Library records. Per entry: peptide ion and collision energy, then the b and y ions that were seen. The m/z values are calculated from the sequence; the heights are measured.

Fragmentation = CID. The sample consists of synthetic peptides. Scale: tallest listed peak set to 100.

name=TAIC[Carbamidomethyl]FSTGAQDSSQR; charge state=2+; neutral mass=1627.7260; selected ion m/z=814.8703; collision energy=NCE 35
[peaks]
1456.649   3% y13
1454.622   6% b14
1343.564   34% y12
1326.563   9% b13
1239.531   7% b12
1183.534   61% y11
1152.499   16% b11
1037.472   35% b10
1036.465   86% y10
949.433   79% y9
909.413   12% b9
848.386   97% y8
838.376   3% b8
791.364   23% y7
781.355   22% b7
764.346   7% y14++
728.828   100% y13++
720.327   39% y6
680.307   14% b6
672.286   100% y12++
593.275   20% b5
592.269   31% y5
518.736   3% y10++
477.242   23% y4
475.220   1% y9++
446.207   12% b4
424.696   2% y8++
390.210   7% y3
303.178   9% y2
286.176   5% b3

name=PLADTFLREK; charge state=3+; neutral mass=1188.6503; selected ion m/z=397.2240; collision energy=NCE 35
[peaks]
908.484   1% y7
692.409   3% y5
645.324   2% b6
546.806   54% y9++
545.341   27% y4
522.280   14% b9++
498.256   6% b5
490.264   100% y8++
457.758   3% b8++
454.745   17% y7++
432.257   7% y3
346.708   7% y5++
282.181   5% b3
273.174   2% y4++
211.144   16% b2
147.113   4% y1

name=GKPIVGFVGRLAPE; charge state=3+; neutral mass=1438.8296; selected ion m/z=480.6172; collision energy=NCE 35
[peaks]
741.425   1% y7
699.419   2% b7
646.896   4% b13++
642.357   9% y6
627.864   2% y12++
598.369   100% b12++
562.851   5% b11++
506.309   3% b10++
399.747   5% b8++
371.216   3% y7++
350.213   1% b7++
316.150   2% y3
245.113   39% y2
186.124   1% b2

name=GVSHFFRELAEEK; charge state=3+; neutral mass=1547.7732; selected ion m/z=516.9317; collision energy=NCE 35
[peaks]
1144.590   1% b10
831.426   1% b7
746.383   6% y12++
718.362   6% y6
701.841   18% b12++
696.849   73% y11++
675.325   12% b6
653.333   35% y10++
637.320   100% b11++
589.319   7% y5
584.803   41% y9++
572.799   25% b10++
537.280   14% b9++
528.257   4% b5
511.269   6% y8++
480.738   12% b8++
476.235   7% y4
437.735   5% y7++
416.217   11% b7++
405.198   3% y3
381.188   3% b4
359.685   5% y6++
338.166   1% b6++
276.155   19% y2
244.129   2% b3
203.103   1% y3++
157.097   2% b2

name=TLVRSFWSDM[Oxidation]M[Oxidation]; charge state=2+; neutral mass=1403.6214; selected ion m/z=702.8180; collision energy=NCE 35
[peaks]
1239.583   19% b10
1190.497   7% y9
1092.547   32% b9
1091.428   14% y8
977.520   24% b8
935.327   19% y7
890.488   100% b7
848.295   6% y6
652.294   3% y10++
620.295   11% b10++
595.752   16% y9++
557.341   13% b5
546.777   2% b9++
515.148   58% y4
470.309   24% b4
428.116   14% y3
314.207   4% b3
313.089   23% y2
215.139   2% b2

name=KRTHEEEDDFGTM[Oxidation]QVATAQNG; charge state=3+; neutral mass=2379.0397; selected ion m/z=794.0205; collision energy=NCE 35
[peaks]
1355.590   2% y13
1240.563   16% y12
1140.492   3% b9
1126.480   20% y20++
1095.990   100% b19++
1093.494   3% y11
1031.960   56% b18++
1025.465   5% b8
997.905   27% y18++
996.442   38% b17++
945.918   49% b16++
935.425   4% y9
910.438   42% b7
860.865   4% b14++
781.395   4% b6
723.318   7% b12++
672.794   10% b11++
660.331   6% y7
652.353   3% b5
644.284   17% b10++
570.749   26% b9++
561.263   5% y6
523.310   2% b4
513.236   12% b8++
490.226   5% y5
455.723   6% b7++
391.201   3% b6++
389.178   5% y4
318.141   5% y3
285.203   2% b2

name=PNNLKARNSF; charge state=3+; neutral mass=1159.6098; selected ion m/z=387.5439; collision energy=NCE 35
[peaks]
835.478   1% y7
722.394   6% y6
594.299   49% y5
567.325   2% b5
532.286   100% y9++
523.262   39% y4
498.273   40% b9++
475.264   35% y8++
454.757   10% b8++
439.230   13% b4
418.243   9% y7++
397.735   4% b7++
367.161   10% y3
361.701   7% y6++
326.146   20% b3
319.685   3% b6++
297.653   2% y5++
253.118   6% y2
212.103   10% b2
166.086   16% y1

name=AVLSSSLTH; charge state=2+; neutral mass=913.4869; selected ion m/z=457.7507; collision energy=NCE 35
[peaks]
744.389   100% y7
658.377   1% b7
631.305   55% y6
545.293   7% b6
544.273   22% y5
422.232   10% y8++
372.698   33% y7++
371.229   13% b4
370.208   5% y3
284.197   22% b3
257.124   5% y2
171.113   34% b2
156.077   2% y1

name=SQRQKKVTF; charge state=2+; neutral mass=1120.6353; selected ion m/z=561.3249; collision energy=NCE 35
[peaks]
906.552   3% y7
855.516   15% b7
756.448   24% b6
750.451   3% y6
628.353   24% b5
622.392   2% y5
517.809   3% y8++
500.258   8% b4
494.297   11% y4
478.785   100% b8++
453.780   3% y7++
428.262   55% b7++
378.727   17% b6++
372.199   6% b3
267.134   11% y2
216.098   3% b2
166.086   2% y1